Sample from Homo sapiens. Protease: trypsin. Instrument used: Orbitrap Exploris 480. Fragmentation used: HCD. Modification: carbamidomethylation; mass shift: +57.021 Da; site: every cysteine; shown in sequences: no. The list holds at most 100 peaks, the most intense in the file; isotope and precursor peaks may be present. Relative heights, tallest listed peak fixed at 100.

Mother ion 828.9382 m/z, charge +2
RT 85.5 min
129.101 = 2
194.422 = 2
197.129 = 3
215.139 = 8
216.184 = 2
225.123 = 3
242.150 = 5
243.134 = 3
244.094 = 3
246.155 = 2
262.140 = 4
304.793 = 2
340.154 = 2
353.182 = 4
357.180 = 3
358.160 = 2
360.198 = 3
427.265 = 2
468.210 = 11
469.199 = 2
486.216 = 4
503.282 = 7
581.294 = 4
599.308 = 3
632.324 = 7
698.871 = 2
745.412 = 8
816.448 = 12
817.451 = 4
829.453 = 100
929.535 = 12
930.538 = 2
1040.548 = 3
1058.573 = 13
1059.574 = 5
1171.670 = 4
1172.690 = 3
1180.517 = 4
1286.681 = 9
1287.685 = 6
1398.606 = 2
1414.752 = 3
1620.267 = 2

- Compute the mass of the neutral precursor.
  A neutral mass of 1655.862 Da follows from (m/z − 1.00728) × 2.

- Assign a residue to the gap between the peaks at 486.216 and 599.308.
  Gap of 113.092 observed, consistent with residue mass 113.084 for leucine or isoleucine (L/I).

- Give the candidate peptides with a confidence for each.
  * ELQDLELALEGALDK (confident)

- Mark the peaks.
  y2 262.140
y5 503.282
y6 632.324
y7 745.412
y8 816.448
y9 929.535
y10 1058.573
y11 1171.670
y12 1286.681
y13 1414.752
b2 243.134
b4 486.216
b5 599.308
y1-H2O 129.101
y10-H2O 1040.548
y13-H2O++ 698.871
b2-H2O 225.123
b3-H2O 353.182
b4-H2O 468.210
b4-NH3 469.199
b5-H2O 581.294
a2 215.139
int(LQ) 242.150
int(QD) 244.094
int(DLE) 358.160
y8 M+1 817.451
y9 M+1 930.538
y10 M+1 1059.574
y12 M+1 1287.685

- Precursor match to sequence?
  theoretical_mz=828.9382; error=0.0 ppm.

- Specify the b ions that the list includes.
  b2, b4 and b5.

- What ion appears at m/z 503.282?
  The annotation at m/z 503.282 is y5, which stands for the last 5 residues (GALDK), charge 1+.